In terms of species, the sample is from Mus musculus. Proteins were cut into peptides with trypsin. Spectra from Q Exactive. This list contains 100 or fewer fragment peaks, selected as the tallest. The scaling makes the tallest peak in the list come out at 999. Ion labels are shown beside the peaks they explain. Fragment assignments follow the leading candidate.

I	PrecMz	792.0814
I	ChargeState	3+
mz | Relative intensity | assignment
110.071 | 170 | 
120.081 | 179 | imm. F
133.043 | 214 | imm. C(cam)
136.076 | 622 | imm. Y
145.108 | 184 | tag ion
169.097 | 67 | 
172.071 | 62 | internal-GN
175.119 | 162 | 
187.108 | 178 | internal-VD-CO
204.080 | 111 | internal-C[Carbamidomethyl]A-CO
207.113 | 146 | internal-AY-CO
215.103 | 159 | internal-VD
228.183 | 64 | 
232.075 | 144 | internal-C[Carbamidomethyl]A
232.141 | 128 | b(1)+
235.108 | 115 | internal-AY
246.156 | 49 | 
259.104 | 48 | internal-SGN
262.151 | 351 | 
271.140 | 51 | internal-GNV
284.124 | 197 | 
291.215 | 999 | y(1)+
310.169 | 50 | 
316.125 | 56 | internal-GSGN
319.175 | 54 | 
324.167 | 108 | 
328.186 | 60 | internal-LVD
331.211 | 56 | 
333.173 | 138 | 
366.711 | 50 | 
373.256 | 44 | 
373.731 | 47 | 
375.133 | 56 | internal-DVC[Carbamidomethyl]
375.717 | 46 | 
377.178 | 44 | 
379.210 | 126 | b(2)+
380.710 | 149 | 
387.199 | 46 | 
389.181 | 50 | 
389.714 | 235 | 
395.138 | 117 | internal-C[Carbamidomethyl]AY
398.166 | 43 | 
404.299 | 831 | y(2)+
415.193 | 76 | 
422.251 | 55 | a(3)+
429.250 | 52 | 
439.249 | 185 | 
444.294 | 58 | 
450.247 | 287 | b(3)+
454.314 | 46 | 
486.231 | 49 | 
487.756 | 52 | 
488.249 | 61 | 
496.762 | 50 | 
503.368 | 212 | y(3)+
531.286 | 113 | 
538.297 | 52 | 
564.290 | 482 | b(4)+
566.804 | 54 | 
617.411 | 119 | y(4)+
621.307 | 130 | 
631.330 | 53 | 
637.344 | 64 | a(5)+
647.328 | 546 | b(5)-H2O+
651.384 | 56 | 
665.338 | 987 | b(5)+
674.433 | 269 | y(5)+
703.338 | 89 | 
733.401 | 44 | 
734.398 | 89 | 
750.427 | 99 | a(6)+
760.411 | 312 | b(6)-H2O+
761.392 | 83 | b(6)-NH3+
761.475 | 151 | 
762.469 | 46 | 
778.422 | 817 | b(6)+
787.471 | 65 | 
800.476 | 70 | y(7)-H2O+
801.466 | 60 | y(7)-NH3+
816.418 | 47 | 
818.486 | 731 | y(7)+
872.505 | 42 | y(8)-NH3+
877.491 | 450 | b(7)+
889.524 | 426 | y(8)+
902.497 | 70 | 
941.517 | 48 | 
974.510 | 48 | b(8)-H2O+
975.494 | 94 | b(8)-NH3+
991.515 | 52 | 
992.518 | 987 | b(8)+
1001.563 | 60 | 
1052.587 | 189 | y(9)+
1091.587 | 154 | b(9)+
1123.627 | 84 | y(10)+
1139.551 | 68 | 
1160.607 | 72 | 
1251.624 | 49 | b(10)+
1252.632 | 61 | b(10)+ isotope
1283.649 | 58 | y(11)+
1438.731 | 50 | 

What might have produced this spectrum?
[iTRAQ4plex]-SFANTLVDVC[Carbamidomethyl]AYAGSGNVLK[iTRAQ4plex]
ID confidence: 99%

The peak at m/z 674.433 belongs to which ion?
m/z 674.433 is due to y(5)+, that is, the last 5 residues (GNVLK), charge 1+.

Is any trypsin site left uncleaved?
None were missed.